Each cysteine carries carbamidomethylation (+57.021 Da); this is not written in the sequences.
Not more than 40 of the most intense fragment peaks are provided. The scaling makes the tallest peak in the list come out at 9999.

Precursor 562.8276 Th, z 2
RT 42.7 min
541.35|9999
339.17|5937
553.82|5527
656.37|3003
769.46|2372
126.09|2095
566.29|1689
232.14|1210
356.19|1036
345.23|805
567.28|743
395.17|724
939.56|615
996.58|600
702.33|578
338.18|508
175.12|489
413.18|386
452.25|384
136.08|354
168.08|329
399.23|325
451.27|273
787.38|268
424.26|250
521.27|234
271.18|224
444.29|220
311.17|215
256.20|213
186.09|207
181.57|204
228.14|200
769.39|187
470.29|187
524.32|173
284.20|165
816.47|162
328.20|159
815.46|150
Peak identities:
* 541.35 = y(5)
* 339.17 = b(3)-NH3
* 553.82 = prec-H2O(2+)
* 656.37 = y(6)
* 769.46 = y(7)
* 126.09 = Imm-K(ac)-NH3
* 566.29 = b(5)-H2O
* 232.14 = y(2)
* 356.19 = b(3)
* 345.23 = y(3)
* 567.28 = b(5)-NH3
* 939.56 = y(8)
* 996.58 = y(9)
* 338.18 = b(3)-H2O
* 175.12 = y(1)
* 452.25 = b(4)-NH3
* 168.08 = b(2)-H2O
* 399.23 = int K(ac)LD
* 451.27 = b(4)-H2O
* 271.18 = y(5)(2+)
* 444.29 = y(4)
* 256.20 = int K(ac)L-CO
* 186.09 = b(2)
* 228.14 = int GK(ac)
* 470.29 = y(8)(2+)
* 524.32 = y(5)-NH3
* 284.20 = int K(ac)L
* 328.20 = a(3)
Hits:
  QGK(ac)LDPVIGR | 99%
Modifications: acetylation on K3; Molecular formula: C49H85N15O15; Error: +5.1 ppm; Intensity explained: 91%; Backbone bonds with an ion: 9 of 9; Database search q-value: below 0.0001; Source protein: Heat shock protein 104 (HSP104, P31539); Species: Saccharomyces cerevisiae; Precursor neutral mass: 1123.641 Da

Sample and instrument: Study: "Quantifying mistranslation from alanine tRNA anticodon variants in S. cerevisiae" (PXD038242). The specimen is from Saccharomyces cerevisiae. Sample details: material: cells; medium: medium lacking leucine and uracil. The digestion used trypsin. Instrument: Orbitrap Eclipse, HCD.